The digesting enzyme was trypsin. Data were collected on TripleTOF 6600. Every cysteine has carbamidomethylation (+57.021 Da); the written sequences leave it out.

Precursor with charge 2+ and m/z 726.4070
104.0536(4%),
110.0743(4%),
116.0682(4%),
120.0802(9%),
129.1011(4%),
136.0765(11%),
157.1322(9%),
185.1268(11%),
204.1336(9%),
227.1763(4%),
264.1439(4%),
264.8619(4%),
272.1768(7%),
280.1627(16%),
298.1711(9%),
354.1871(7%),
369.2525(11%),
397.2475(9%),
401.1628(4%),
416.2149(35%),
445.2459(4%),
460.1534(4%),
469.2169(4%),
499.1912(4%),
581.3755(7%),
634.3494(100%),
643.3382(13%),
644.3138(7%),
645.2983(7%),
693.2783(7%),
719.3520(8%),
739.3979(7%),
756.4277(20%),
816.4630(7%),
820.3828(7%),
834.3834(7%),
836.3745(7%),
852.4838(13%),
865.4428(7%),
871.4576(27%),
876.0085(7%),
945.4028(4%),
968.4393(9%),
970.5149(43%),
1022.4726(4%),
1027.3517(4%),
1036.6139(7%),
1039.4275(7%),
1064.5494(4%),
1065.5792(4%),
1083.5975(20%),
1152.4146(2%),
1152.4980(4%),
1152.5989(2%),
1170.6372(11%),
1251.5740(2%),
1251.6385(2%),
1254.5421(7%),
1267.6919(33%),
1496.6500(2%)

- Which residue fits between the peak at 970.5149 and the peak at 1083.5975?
  The gap comes to 113.0826. The residue that fits is leucine or isoleucine (L/I), residue mass 113.0841.

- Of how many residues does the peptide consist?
  14 residues long.

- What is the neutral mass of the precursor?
  With 1.00728 as the proton mass, (m/z − 1.00728) × 2 = 1450.799 Da.

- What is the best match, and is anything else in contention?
  - ALPSLVDINIPDGK [0.99]

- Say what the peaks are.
  y2 204.1336, y4 416.2149, y6 643.3382, y7 756.4277, y8 871.4576, y9 970.5149, y10 1083.5975, y11 1170.6372, y12 1267.6919, y12^2+ 634.3494, b2 185.1268, b6 581.3755, b10 1036.6139, y1-18 129.1011, y7-17 739.3979, y10-18 1065.5792, a2 157.1322, int PSLV 397.2475

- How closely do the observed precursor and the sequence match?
  The m/z should be 726.4088 in theory, so the error is -2.5 ppm.

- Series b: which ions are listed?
  b2, b6 and b10.